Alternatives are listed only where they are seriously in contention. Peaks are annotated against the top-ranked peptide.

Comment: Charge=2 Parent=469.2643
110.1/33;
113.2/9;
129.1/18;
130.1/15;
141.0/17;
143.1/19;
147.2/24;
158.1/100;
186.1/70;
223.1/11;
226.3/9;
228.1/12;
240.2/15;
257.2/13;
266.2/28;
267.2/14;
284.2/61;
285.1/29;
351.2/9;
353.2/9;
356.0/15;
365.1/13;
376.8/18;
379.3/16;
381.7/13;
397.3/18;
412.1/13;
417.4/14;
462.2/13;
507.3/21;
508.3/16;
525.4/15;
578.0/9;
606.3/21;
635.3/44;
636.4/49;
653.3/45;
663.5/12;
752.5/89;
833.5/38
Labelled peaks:
| m/z | ion |
|---|---|
| 147.2 | y1 |
| 284.2 | y2 |
| 397.3 | y3 |
| 525.4 | y4 |
| 653.3 | y5 |
| 752.5 | y6 |
| 376.8 | y6++ |
| 186.1 | b2 |
| 129.1 | y1-H2O |
| 266.2 | y2-H2O |
| 379.3 | y3-H2O |
| 158.1 | a2 |
| 257.2 | a3 |
| 636.4 | b6-H2O or y5-NH3 |
| 110.1 | H immonium |
Proposed peptide: NAVQQLHK, almost certain
Modifications: none; Mass error: -0.1 ppm; Matched intensity: 59%; Bonds covered: 6 of 7; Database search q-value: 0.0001; Residues whose order the peaks leave open: N1-A2

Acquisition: The sample was digested using trypsin. Recorded on Orbitrap Fusion Lumos. Expect fragment mass errors of up to 0.5 m/z.